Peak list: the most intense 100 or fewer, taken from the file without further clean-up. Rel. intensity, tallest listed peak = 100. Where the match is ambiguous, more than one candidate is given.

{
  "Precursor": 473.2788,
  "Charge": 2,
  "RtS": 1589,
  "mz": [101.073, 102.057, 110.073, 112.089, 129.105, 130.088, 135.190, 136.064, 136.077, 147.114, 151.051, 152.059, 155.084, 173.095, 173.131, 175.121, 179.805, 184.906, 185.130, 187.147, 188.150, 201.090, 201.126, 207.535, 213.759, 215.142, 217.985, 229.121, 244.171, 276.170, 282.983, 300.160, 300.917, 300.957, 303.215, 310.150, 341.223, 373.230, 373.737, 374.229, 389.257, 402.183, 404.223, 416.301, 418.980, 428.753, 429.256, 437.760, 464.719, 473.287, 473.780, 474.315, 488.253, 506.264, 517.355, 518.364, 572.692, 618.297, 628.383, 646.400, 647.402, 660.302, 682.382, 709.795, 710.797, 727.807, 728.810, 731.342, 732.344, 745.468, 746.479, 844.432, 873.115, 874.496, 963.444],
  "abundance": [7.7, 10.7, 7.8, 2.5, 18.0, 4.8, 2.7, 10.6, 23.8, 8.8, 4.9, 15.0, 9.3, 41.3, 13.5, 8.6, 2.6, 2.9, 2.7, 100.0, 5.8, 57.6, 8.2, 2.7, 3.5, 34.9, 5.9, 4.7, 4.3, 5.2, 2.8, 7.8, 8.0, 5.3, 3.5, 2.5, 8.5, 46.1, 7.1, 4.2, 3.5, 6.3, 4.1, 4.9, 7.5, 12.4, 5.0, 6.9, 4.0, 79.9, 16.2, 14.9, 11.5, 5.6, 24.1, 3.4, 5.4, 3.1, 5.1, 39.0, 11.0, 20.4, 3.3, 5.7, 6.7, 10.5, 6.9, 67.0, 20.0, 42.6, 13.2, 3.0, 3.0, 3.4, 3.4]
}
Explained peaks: 147.114 y1 +K; 303.215 y2 +R; 416.301 y3 +L; 517.355 y4 +T; 646.400 y5 +E; 745.468 y6 +V; 373.230 y6^2+; 874.496 y7 +E; 437.760 y7^2+; 201.090 b2 +AE; 300.160 b3 +V; 129.105 y1-H2O; 130.088 y1-NH3; 628.383 y5-H2O; 428.753 y7-H2O^2+; 173.095 a2; 102.057 E immonium; 112.089 R-NH3 immonium; 429.256 y7-H2O^2+ isotope; 647.402 y5 isotope
Suggested sequence: AEVETLRK
Estimated probability: 0.99
Modified residues: none
Mass error: +14.7 ppm
Explained intensity: 35%
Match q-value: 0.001
Protein match: Small ribosomal subunit protein uS3 (rpsC, A0A1D2KUI7)
Residues: 81-88
Taxon: Brochothrix thermosphacta
Measured neutral mass: 944.543 Da
Peptide ends: one end was not made by the enzyme
Order not shown by the fragments: none

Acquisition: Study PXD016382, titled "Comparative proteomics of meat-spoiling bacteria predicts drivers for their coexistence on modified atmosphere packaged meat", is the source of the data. Experimental condition: material: bacterial cells; medium: meat simulation medium; time: exponential growth phase. enzyme=trypsin. Data were collected with HCD fragmentation on Q Exactive HF-X.